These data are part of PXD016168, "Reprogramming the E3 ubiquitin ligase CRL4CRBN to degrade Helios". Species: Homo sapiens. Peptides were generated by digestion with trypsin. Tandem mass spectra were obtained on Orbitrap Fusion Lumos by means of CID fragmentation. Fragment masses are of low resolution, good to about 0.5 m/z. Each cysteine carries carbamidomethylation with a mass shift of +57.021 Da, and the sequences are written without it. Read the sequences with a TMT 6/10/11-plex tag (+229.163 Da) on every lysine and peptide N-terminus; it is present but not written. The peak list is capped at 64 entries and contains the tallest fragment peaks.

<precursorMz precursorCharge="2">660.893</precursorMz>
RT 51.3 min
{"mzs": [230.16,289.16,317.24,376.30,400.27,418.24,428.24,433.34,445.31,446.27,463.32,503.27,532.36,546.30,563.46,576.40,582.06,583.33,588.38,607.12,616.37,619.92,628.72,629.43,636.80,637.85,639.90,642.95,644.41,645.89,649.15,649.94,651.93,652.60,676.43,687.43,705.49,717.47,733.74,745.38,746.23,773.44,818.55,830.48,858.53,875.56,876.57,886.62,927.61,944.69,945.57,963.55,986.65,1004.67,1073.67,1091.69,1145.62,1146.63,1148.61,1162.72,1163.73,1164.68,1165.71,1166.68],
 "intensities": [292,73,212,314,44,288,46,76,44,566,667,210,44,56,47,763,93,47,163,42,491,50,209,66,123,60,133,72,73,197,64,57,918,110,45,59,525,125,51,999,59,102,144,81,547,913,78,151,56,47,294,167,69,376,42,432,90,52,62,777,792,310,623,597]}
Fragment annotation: 376.30 -> y(1)+, 463.32 -> y(2)+, 576.40 -> y(3)+, 705.49 -> y(4)+, 818.55 -> y(5)+, 875.56 -> y(6)+, 1004.67 -> y(7)+, 317.24 -> b(1)+, 446.27 -> b(2)+, 503.27 -> b(3)+, 616.37 -> b(4)+, 745.38 -> b(5)+, 858.53 -> b(6)+, 945.57 -> b(7)+, 445.31 -> y(2)-H2O+, 687.43 -> y(4)-H2O+, 986.65 -> y(7)-H2O+, 428.24 -> b(2)-H2O+, 927.61 -> b(7)-H2O+, 289.16 -> a(1)+, 418.24 -> a(2)+, 588.38 -> a(4)+, 717.47 -> a(5)+, 830.48 -> a(6)+, 651.93 -> p-H2O++, 746.23 -> b(5)+ M+1, 876.57 -> y(6)+ M+1
Match: SEGLEISK (99%)
Mods: only the fixed ones; Elemental formula: C52[13C]8H103N11[15N]2O19; Monoisotopic mass: 1319.7702 Da; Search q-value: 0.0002; From protein: Alpha-1,3-mannosyl-glycoprotein 4-beta-N-acetylglucosaminyltransferase A (MGAT4A, Q9UM21); Protein's organism: Homo sapiens; Residues whose order the peaks leave open: none